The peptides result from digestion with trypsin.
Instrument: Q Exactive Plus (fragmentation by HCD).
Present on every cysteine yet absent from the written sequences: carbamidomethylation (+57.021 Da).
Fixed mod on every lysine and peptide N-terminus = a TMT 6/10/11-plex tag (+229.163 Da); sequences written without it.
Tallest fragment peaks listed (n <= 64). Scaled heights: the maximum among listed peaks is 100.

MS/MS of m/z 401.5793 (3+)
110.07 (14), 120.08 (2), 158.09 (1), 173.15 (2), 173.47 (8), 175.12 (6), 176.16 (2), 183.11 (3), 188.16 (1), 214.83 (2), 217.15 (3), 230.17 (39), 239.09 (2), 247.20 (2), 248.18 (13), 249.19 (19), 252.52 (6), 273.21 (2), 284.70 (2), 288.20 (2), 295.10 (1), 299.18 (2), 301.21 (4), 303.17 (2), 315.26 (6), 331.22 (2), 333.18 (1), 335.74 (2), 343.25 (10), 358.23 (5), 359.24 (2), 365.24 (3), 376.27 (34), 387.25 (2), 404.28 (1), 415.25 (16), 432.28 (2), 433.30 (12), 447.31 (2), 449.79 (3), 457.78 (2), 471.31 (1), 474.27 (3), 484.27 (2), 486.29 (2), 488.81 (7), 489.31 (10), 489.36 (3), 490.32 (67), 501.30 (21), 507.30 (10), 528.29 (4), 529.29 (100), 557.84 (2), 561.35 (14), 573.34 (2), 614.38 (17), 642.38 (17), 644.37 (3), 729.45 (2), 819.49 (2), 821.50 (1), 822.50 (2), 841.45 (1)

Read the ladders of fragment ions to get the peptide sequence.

The precursor has m/z 401.5793 and charge 3+, which gives a neutral mass of 1201.716 Da.

y ladder, read from the C-terminal end, beginning with water plus a proton (19.018):
y1 376.27: +357.25 = K(+229.16)
y2 433.30: +57.03 = G
y3 490.32: +57.02 = G
y4 561.35: +71.03 = A
Remainder from the last y ion to MH+: 641.37 = an open gap

b ladder, read from the N-terminal end, beginning with a proton (1.007):
b1 301.21: +300.20 = A with the terminal +229.16
b2 358.23: +57.02 = G
b3 415.25: +57.02 = G
b4 529.29: +114.04 = N
b5 642.38: +113.09 = L/I

Peptide: AGGNLAGGK | calculated mass: 1201.718 Da. Caveat: nothing in these steps tells L from I.

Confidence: confident, 99%
What each peak is:
mz,ion
529.29,b(4)
490.32,y(3)
230.17,whole tag
376.27,y(1)
501.30,a(4)
642.38,b(5)
614.38,a(5)
415.25,b(3)
561.35,y(4)
433.30,y(2)
358.23,b(2)
301.21,b(1)
217.15,y(2)++
387.25,a(3)
273.21,a(1)